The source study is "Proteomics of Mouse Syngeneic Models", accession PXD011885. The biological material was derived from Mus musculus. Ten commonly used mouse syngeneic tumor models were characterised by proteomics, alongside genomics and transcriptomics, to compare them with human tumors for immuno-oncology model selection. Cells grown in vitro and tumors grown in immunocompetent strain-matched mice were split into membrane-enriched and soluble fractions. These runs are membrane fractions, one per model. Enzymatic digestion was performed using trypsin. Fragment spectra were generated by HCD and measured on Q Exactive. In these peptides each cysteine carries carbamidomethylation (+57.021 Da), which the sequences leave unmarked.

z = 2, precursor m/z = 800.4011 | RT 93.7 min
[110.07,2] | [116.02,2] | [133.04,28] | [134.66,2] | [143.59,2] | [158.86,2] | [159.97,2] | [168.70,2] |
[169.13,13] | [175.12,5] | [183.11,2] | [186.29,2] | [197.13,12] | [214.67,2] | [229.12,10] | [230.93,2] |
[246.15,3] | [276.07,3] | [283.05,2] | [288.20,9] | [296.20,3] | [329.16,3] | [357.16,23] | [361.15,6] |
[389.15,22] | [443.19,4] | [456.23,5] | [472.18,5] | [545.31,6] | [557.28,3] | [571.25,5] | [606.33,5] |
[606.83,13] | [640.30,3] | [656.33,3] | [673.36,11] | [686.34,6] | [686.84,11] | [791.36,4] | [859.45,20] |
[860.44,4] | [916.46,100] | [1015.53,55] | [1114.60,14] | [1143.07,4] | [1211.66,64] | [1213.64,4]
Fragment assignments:
175.12	y1
288.20	y2
545.31	y4
673.36	y5
859.45	y6
916.46	y7
1015.53	y8
1114.60	y9
1211.66	y10
606.33	y10(2+)
686.34	y11(2+)
229.12	b2
389.15	b3
656.33	y5-NH3
361.15	a3
169.13	int(PV-CO)
197.13	int(PV)
276.07	int(DC)
296.20	int(PVV)
357.16	int(CPV)
456.23	int(CPVV)
472.18	int(DCPV)
133.04	C(cam) immonium
Ranking:
* LDCPVVGWQQELR	firm, 99%
PTMs: only the fixed ones | Share of listed intensity explained: 83% | Backbone bonds with an ion: 10 of 12 | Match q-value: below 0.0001 | From protein: Dehydrogenase/reductase SDR family member 13 (Dhrs13, Q5SS80) | Taxon: Mus musculus | Order not fixed by the main ion series: L1-D2, Q10-E11